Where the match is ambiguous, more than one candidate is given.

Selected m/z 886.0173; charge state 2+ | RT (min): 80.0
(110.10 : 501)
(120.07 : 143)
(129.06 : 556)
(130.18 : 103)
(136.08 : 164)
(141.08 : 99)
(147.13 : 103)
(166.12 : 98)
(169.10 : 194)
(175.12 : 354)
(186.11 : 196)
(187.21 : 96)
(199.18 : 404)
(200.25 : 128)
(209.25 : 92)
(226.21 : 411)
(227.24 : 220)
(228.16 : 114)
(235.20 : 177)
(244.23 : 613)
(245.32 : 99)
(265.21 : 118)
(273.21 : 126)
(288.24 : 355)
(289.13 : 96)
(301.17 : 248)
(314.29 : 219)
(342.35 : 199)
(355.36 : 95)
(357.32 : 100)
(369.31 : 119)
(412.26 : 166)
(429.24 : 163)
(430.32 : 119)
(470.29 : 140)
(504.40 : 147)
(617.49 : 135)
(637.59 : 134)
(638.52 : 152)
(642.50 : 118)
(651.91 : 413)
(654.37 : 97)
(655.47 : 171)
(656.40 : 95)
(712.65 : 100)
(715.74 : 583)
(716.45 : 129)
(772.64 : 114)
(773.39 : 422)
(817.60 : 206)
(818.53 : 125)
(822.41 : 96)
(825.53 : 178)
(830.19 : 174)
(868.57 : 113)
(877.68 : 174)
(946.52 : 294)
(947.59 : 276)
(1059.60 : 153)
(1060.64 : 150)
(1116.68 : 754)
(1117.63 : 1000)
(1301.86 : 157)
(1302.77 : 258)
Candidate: IIDKK(cam)GIETVLSELR [good, 90%]
Modified residues: carbamidomethylation on K5 | Matched intensity: 40% | Measured neutral mass: 1770.020 Da | Residues the ladder does not order: S12-E13
Fragment annotation:
y1 175.12
y2 288.24
y4 504.40
y5 617.49
y6 716.45
y7 817.60
y8 946.52
y9 1059.60
y10 1116.68
y11 1301.86
y12++ 715.74
y13++ 773.39
b2 227.24
b3 342.35
b4 470.29
b5 655.47
b7 825.53
b2-H2O 209.25
b5-NH3 638.52
a2 199.18
a3 314.29
b5 13C 656.40
y7 13C 818.53

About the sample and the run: Conditions of this sample: organism: Salmonella enterica serovar Typhimurium; material: cells; medium: M9CA medium with glucose. Protease: trypsin. Measured on Orbitrap Fusion Lumos. Fragment masses are of low resolution, good to about 0.5 m/z.